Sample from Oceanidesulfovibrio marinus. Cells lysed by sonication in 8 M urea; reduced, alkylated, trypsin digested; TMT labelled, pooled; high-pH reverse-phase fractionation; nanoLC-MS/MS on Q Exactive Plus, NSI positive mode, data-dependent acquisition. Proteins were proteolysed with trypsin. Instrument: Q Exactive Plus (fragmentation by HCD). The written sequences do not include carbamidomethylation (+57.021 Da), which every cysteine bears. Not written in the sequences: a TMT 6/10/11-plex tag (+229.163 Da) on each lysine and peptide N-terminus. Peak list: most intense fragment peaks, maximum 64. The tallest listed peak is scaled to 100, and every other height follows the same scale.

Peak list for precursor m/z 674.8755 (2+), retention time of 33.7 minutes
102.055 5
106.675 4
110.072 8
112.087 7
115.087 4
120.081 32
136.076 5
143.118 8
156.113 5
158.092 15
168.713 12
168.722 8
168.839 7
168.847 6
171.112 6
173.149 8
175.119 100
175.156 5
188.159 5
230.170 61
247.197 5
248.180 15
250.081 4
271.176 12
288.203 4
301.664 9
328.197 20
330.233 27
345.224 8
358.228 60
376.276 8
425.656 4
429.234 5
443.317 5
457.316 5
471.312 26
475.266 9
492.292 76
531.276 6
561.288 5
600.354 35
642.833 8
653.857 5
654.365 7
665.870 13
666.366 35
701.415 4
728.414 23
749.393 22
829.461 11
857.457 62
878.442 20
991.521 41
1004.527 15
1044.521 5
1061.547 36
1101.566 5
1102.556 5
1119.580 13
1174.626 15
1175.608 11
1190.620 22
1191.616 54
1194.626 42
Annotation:
175.119  y1
288.203  y2
345.224  y3
492.292  y4
749.393  y6
878.442  y7
991.521  y8
358.228  b1
471.312  b2
600.354  b3
728.414  b4
857.457  b5
1004.527  b6
1061.547  b7
1174.626  b8
158.092  y1-NH3
271.176  y2-NH3
328.197  y3-NH3
475.266  y4-NH3
1044.521  b7-NH3
330.233  a1
443.317  a2
829.461  a5
665.870  p-H2O++
666.366  p-NH3++
143.118  internal-GI-CO
171.112  internal-GI
102.055  imm. E
112.087  imm. R-NH3
120.081  imm. F
230.170  tag ion
Call: QLEQEFGIR - 99%
Modifications: only the fixed ones
Formula: C57[13C]4H98N15[15N]O18
Calculated mass: 1347.7350 Da
Error: +1.1 ppm
Explained intensity: 72%
Precursor neutral mass: 1347.736 Da
Stretches of unproven order: none